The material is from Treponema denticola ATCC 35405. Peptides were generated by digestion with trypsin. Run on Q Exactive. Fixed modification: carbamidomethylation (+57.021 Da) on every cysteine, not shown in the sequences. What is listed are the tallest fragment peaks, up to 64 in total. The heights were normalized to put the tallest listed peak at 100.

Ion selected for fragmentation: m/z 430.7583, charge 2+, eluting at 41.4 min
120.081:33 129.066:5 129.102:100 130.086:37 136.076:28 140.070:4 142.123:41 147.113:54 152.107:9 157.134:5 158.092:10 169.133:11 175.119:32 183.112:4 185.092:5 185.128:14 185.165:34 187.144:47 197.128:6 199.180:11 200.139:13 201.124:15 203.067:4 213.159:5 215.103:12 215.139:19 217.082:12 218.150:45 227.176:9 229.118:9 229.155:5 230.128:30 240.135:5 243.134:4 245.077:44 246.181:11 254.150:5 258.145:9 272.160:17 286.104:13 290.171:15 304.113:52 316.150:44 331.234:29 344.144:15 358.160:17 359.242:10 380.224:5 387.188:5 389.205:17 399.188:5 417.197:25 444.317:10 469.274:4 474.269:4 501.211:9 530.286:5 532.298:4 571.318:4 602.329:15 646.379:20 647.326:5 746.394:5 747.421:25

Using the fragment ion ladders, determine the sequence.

Precursor neutral mass is 859.502 Da (m/z 430.7583, charge state 2+).

Beginning at water plus a proton (19.018), read the y ions from the C-terminus:
y1 147.113: +128.095 = K
y2 218.150: +71.037 = A
y3 331.234: +113.084 = L/I
y4 444.317: +113.083 = L/I
y6 646.379: +202.062 = possibly A + M, or D + S
y7 747.421: +101.042 = T
How far from the last y ion to MH+? 113.09 = L/I

b series, read from the N-terminus, starting from a proton (1.007):
b2 215.139: +214.132 = possibly L/I + T
b4 417.197: +202.058 = possibly A + M, or D + S
b5 530.286: +113.089 = L/I
Last b ion to MH+ minus water: 312.21 = a mass that would fit R + R

So far the sequence reads LT[gap 202.058]LLAK, with masses in place of the unread parts. Mass does not tell L from I, so L stands for either.

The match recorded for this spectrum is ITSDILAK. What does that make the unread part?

202.058 = SD (calculated 202.059)
The whole peptide comes to 859.501 Da, against 859.502 measured.

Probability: 99%
Marked peaks: y1-H2O 129.102 | y1-NH3 130.086 | y1 147.113 | a2 187.144 | b2-H2O 197.128 | y2-H2O 200.139 | y2-NH3 201.124 | b2 215.139 | y2 218.150 | TSD-H2O internal 286.104 | TSD internal 304.113 | SDI internal 316.150 | y3 331.234 | a4 389.205 | b4-H2O 399.188 | b4 417.197 | y4 444.317 | b5 530.286 | y6 646.379 | y7 747.421